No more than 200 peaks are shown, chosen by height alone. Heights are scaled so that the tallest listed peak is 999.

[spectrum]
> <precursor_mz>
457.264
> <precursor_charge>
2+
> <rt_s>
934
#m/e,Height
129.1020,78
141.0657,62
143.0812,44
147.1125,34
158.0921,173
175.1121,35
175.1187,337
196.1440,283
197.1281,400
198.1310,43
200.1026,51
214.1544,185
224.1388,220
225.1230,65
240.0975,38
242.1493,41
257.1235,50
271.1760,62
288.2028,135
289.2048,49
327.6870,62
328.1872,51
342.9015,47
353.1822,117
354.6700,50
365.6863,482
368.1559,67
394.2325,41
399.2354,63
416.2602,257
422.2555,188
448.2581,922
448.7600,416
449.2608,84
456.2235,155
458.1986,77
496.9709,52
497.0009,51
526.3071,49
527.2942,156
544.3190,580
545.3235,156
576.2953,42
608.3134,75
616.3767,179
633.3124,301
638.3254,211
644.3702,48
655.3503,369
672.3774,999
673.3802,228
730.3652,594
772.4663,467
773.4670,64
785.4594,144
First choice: QLQQQIR (prob. 0.95)
PTMs: none; Bond coverage: 6 of 6; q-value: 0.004; Order not shown by the fragments: none
Fragment annotation:
y5+: 672.38
p-H2O++: 448.26
y4+: 544.32
p-H2O++ iso1: 448.76
y5-NH3+: 655.35
y1+: 175.12
y3+: 416.26
y5+ iso1: 673.38
b2-H2O+: 224.14
a2+: 214.15
y1-NH3+: 158.09
y4-NH3+: 527.29
y4+ iso1: 545.32
y6+: 785.46
y2+: 288.20
b3-NH3+: 353.18
p-H2O++ iso2: 449.26
b5-H2O+: 608.31
b2-NH3+: 225.12
y3-NH3+: 399.24
y2-NH3+: 271.18
internal QQ: 257.12
y2+ iso1: 289.20
y4-H2O+: 526.31
b2+: 242.15

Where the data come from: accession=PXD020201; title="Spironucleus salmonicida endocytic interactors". Organism(s): Spironucleus salmonicida. The protein sample was treated with trypsin for digestion. MS/MS acquired on Orbitrap Fusion Lumos.